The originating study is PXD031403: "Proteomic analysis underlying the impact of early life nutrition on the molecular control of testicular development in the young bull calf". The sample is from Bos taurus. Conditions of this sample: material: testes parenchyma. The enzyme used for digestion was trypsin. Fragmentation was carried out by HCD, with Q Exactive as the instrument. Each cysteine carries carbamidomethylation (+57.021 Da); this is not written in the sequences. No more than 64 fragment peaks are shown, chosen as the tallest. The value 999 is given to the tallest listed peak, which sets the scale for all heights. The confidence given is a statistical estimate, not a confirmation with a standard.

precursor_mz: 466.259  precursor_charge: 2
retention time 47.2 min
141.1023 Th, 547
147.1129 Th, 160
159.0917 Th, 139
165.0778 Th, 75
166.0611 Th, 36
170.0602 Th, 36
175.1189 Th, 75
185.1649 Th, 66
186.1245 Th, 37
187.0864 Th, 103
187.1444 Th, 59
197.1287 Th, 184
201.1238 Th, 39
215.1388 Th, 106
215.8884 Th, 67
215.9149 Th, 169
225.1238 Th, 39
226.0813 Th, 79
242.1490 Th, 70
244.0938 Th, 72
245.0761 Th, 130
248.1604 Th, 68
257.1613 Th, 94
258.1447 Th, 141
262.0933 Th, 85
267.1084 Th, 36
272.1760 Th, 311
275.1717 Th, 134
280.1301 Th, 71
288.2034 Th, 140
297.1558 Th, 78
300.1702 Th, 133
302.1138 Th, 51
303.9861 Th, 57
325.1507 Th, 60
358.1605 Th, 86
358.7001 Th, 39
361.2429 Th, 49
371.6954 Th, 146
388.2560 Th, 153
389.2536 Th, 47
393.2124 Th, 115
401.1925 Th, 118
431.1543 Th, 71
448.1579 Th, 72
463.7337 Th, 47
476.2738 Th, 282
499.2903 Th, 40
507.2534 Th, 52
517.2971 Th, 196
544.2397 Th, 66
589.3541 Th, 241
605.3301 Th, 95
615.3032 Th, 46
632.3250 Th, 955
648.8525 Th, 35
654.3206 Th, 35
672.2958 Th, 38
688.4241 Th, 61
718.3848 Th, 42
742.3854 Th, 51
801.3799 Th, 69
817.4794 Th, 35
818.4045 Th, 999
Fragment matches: 147.1129 is y1, 248.1604 is y2, 361.2429 is y3, 476.2738 is y4, 589.3541 is y5, 688.4241 is y6, 244.0938 is b2, 226.0813 is b2-H2O, 325.1507 is b3-H2O
Shortlist:
* ENVIDLTK: 90%
Mods: none